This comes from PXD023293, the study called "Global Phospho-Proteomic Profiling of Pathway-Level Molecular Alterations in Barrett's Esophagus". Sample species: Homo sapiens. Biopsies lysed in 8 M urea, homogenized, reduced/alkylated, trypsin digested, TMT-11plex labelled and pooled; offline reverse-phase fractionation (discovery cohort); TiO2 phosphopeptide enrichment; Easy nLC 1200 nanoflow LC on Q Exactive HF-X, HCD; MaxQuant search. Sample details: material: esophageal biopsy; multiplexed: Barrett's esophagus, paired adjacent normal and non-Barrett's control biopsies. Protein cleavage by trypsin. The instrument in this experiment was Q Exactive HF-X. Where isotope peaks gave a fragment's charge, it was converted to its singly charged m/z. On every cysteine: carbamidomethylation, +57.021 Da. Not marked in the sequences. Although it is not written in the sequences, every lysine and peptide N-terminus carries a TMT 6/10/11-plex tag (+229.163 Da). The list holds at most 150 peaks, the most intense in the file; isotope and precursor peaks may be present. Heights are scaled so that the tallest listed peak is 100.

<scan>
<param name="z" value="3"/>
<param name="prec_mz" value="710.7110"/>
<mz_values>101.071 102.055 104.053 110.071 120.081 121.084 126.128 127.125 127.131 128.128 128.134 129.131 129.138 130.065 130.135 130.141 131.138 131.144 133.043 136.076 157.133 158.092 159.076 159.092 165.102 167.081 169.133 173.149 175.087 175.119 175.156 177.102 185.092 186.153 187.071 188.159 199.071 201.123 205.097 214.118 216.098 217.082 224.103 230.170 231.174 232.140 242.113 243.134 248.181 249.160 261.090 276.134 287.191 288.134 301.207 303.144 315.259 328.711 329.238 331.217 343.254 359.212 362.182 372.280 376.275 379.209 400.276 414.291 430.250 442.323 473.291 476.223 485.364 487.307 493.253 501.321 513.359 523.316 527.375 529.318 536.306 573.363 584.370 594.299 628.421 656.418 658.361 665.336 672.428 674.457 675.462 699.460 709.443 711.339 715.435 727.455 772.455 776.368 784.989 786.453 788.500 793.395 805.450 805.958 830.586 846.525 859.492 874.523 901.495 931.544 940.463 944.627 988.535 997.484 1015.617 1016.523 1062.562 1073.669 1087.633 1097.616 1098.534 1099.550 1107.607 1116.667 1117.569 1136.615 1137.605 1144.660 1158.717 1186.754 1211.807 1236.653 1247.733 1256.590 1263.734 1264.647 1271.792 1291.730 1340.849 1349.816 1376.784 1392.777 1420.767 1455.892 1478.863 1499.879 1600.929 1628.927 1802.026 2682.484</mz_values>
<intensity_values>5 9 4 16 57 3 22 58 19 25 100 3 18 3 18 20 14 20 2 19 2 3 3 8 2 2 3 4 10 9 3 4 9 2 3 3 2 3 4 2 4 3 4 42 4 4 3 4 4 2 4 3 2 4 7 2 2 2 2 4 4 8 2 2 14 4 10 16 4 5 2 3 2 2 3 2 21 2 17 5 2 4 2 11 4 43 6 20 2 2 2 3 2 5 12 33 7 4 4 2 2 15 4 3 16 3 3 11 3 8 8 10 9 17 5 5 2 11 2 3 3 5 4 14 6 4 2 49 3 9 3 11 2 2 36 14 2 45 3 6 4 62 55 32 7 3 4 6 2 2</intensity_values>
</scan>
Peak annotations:
reporter	128.134
reporter	127.125
immonium F	120.081
b4	656.418
intact tag	230.170
b5	727.455
reporter	128.128
reporter	126.128
reporter	130.141
y6	665.336
reporter	131.144
reporter	127.131
reporter	129.138
reporter	130.135
b3	527.375
y9	997.484
b2	414.291
y7	793.395
reporter	131.138
b6	874.523
y5	594.299
immonium E	102.055
y1	175.119
b7	931.544
y8	940.463
b1	301.207
immonium Q	101.071
y3	379.209
y7-NH3	776.368
a4	628.421
y2	232.140
intact tag 13C	231.174
a5	699.460
y4	493.253
immonium F 13C	121.084
y10	1098.534
a6	846.525
y1-NH3	158.092
y4-NH3	476.223
AFG internal	276.134
reporter	129.131
y12	1256.590
y3-NH3	362.182
Top hit: ALLEAFGTTGFQATNFGR (0.99)
Modified residues: only the fixed ones
Calculated mass: 2129.1108 Da
Precursor mass error: +0.2 ppm
Bond coverage: 17 of 17
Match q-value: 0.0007
Source protein: Deoxyhypusine synthase (DHPS, P49366)
Residues the ladder does not order: none